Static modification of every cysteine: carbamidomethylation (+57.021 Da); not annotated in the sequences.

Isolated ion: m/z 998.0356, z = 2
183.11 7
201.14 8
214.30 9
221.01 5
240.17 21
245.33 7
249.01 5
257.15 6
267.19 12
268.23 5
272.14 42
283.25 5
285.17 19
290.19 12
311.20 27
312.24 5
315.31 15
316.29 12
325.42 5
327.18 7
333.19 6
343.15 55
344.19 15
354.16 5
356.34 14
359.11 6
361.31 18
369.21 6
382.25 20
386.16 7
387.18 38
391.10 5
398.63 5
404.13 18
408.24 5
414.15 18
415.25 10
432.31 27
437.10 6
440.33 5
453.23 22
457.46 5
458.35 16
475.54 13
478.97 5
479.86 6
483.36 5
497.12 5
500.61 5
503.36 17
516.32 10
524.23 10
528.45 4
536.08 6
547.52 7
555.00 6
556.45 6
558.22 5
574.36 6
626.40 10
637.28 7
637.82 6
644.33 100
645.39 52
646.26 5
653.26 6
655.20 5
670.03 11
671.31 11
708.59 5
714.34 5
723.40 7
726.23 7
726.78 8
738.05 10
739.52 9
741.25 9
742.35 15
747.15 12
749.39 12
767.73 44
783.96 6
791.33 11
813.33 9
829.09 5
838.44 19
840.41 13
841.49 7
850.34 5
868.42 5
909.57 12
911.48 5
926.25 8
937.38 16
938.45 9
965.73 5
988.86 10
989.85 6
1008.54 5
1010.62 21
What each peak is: y3 (315.31) | y5 (457.46) | y6 (528.45) | y10 (838.44) | y11 (909.57) | y12 (1010.62) | y18^2+ (747.15) | b3 (290.19) | b4 (361.31) | b5 (432.31) | b6 (503.36) | b8 (671.31) | b9 (742.35) | y5-NH3 (440.33) | b3-H2O (272.14) | b4-H2O (343.15) | a4 (333.19)
Ranking: {"AFAAAAPAAAATTAAPAAAAAPAK": 0.99}
Modified residues: none
Error: -0.9 ppm
Bond coverage: 12 of 23
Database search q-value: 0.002
Protein's organism: Mus musculus
Observed mass: 1994.057 Da
Termini: one end was not made by the enzyme

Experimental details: Sampled organism(s): Mus musculus. Conditions of this sample: material: oncogene-expressing (E1A, HRas G12V) mouse embryonic fibroblasts; genotype: Rnf144b knockdown (shRNA); medium: DMEM with 10% FBS. Digestion of the proteins employed trypsin. Measured on Orbitrap Eclipse (HCD). Fragment m/z values are accurate only to about 0.5.